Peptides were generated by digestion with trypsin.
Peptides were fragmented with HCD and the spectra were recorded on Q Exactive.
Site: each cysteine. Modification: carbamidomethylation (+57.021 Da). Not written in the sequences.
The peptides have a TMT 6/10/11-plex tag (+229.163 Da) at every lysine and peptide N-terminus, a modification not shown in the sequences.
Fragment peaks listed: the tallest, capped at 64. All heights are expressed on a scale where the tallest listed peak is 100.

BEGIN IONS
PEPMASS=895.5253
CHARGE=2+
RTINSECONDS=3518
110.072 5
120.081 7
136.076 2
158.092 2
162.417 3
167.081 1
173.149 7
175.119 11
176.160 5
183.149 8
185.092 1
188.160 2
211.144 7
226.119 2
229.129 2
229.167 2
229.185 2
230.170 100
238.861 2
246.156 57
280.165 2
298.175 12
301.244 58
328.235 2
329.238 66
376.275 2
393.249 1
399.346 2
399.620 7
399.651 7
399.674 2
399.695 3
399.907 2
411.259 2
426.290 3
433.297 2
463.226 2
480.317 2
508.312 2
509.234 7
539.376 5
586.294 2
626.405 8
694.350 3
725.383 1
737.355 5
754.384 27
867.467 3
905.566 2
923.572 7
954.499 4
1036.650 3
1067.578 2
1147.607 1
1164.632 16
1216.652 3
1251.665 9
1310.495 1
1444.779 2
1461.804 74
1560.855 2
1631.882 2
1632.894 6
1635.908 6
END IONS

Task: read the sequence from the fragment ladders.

The precursor appears at m/z 895.5253 with charge 2+; its neutral mass is 1789.036 Da.

The y-ion series, read from the C-terminus, with a start of 19.018 (water plus a proton):
y1 175.119: +156.101 = R
y2 246.156: +71.037 = A
y? 586.294: +340.138 = a gap (residues unknown)
y? 754.384: +168.090 = a gap, perhaps A + P
y? 867.467: +113.083 = L/I
y? 954.499: +87.032 = S
y? 1067.578: +113.079 = L/I
y? 1164.632: +97.054 = P
y? 1251.665: +87.033 = S
y? 1461.804: +210.139 = a gap, perhaps L/I + P
The whole peptide (MH+) lies 328.24 above the last y ion, matching V with the terminal +229.16

Reading from the N-terminal end, the b series starts at a proton (1.007):
b1 329.238: +328.231 = V with the terminal +229.16
b2 426.290: +97.052 = P
b3 539.376: +113.086 = L/I
b4 626.405: +87.029 = S
b? 923.572: +297.167 = a gap (residues unknown)
b? 1036.650: +113.078 = L/I

Together the steps give VPLSPLSL<gap 168.090><gap 340.138>AR, with each open stretch written as its mass. Mass does not tell L from I, so L stands for either.

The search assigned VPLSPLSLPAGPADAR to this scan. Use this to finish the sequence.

The gap of 168.090 is PA, calculated 168.090.
The gap of 340.138 is GPAD, calculated 340.138.
The whole peptide comes to 1789.030 Da, against 1789.036 measured.

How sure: firm, 99%
Assignments:
158.092	y1-NH3
167.081	internal SP-H2O
175.119	y1
183.149	internal PL-CO
185.092	internal SP
211.144	internal PL
226.119	internal PAG
229.129	y2-NH3
230.170	cleaved tag
246.156	y2
280.165	internal PLS-H2O
298.175	internal PLS
301.244	a1
329.238	b1
411.259	internal LSPL
426.290	b2
508.312	internal PLSPL
509.234	internal PAGPAD
539.376	b3
586.294	y6
626.405	b4
737.355	y8-NH3
754.384	y8
867.467	y9
905.566	b7-H2O
923.572	b7
954.499	y10
1036.650	b8
1067.578	y11
1147.607	y12-NH3
1164.632	y12
1251.665	y13
1444.779	y15-NH3
1461.804	y15